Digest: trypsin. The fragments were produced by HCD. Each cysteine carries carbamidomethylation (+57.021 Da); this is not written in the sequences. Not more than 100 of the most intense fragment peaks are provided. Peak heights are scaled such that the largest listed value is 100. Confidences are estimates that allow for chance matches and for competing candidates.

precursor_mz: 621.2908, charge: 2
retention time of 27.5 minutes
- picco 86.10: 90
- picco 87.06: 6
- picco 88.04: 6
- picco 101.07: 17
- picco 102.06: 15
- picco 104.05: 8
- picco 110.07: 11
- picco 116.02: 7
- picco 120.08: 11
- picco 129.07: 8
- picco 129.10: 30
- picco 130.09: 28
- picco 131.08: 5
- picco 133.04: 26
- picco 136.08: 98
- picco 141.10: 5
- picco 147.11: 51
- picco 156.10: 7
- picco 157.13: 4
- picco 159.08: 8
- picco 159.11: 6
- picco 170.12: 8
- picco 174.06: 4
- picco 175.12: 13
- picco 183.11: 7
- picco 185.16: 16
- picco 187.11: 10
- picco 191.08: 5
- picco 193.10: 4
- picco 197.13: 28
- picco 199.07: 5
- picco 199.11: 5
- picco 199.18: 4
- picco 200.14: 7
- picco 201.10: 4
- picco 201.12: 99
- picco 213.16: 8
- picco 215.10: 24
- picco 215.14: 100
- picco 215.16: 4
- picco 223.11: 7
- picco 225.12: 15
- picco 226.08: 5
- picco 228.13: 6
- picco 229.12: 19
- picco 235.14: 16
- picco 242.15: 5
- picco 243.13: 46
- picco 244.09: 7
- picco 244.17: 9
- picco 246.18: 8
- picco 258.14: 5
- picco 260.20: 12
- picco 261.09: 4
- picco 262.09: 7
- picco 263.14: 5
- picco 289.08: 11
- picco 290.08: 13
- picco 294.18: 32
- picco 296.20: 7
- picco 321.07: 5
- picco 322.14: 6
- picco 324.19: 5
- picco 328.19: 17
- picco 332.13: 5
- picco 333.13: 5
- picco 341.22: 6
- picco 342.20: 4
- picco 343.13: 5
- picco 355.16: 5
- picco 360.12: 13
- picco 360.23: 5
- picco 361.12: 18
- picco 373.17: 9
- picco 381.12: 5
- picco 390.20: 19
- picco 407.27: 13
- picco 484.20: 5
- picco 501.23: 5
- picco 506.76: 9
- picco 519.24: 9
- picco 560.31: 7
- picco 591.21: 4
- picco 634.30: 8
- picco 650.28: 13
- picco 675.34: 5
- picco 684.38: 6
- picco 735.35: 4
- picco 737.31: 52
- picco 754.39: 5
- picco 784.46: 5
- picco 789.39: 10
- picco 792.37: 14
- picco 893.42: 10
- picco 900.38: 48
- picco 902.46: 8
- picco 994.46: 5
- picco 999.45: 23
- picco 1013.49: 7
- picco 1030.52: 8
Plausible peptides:
* EIVYSMENEK (very strong, 99%)
Chemical formula: C53H84N12O20S
Precursor error: +2.0 ppm
Explained intensity: 51%
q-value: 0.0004
Measured neutral mass: 1240.567 Da
Termini: one end was not made by the enzyme
Peak identities:
m/z 86.10: imm(L/I)
m/z 87.06: imm(N)
m/z 102.06: a1
m/z 104.05: imm(M)
m/z 129.10: y1-H2O
m/z 130.09: y1-NH3
m/z 136.08: imm(Y)
m/z 147.11: y1
m/z 185.16: int IV-CO
m/z 213.16: int IV
m/z 215.14: a2
m/z 225.12: b2-H2O
m/z 226.08: int EN-H2O
m/z 235.14: int VY-CO
m/z 243.13: b2
m/z 244.09: int EN
m/z 258.14: y2-H2O
m/z 261.09: int ME
m/z 263.14: int VY
m/z 324.19: b3-H2O
m/z 342.20: b3
m/z 373.17: y3-NH3
m/z 390.20: y3
m/z 501.23: y4-H2O
m/z 519.24: y4
m/z 650.28: y5
m/z 737.31: y6
m/z 900.38: y7
m/z 999.45: y8